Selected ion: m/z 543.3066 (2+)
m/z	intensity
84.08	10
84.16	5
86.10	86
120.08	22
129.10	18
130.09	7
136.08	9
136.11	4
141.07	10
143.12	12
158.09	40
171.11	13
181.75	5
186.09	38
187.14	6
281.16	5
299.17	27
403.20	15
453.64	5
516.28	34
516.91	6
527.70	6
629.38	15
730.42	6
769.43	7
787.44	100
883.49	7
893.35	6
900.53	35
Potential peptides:
  NALGTILGNGR - high
Modified residues: none
Matched intensity: 79%
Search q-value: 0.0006
Fragment annotation: Imm-L/I 86.10; internal LG-CO 143.12; a2 158.09; internal LG 171.11; b2 186.09; b3-H2O 281.16; b3 299.17; y4 403.20; y5 516.28; y6 629.38; y7 730.42; y8-H2O 769.43; y8 787.44; y9-NH3 883.49; y9 900.53

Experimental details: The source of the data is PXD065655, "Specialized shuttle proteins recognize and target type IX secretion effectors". Taxonomy: Flavobacterium johnsoniae. Digestion enzyme: trypsin. Analysis was carried out on Q Exactive Plus. The software merged each recognised isotope cluster into one peak at charge 1.